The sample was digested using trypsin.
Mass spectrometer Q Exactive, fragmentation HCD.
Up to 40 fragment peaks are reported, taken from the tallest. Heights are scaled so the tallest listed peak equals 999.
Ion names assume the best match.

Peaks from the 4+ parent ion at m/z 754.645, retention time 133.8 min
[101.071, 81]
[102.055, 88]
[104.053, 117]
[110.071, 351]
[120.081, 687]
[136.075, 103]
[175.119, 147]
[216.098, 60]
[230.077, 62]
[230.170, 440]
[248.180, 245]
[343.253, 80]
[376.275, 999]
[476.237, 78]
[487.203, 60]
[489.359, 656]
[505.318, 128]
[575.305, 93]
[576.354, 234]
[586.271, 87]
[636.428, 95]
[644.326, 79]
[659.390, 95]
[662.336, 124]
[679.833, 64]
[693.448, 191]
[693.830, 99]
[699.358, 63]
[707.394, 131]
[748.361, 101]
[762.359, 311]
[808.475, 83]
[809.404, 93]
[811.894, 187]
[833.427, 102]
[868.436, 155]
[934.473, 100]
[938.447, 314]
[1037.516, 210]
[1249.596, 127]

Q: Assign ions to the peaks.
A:
m/z 102.055: immonium E
m/z 104.053: immonium M
m/z 110.071: immonium H
m/z 120.081: immonium F
m/z 230.077: int. ND
m/z 230.170: whole tag
m/z 376.275: y1
m/z 476.237: b2
m/z 487.203: int. PDHH
m/z 489.359: y2
m/z 575.305: b3
m/z 586.271: int. PDHHV
m/z 636.428: y3
m/z 644.326: b4-H2O
m/z 662.336: b4
m/z 693.448: y4
m/z 693.830: b10++
m/z 699.358: int. PDHHVL
m/z 762.359: b11++
m/z 808.475: y5
m/z 809.404: b5
m/z 811.894: b12++
m/z 868.436: b13++
m/z 938.447: b6
m/z 1037.516: b7
m/z 1249.596: b9

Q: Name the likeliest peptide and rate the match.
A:
* [TMT6plex]-DMVSFEVPDHHVLVTASNDGFIK[TMT6plex] (prob. 99%)

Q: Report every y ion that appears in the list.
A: y1, y2, y3, y4 and y5.

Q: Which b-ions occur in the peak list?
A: b2, b3, b4, b5, b6, b7, b9, b10, b11, b12 and b13.

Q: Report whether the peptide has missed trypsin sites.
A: No missed sites.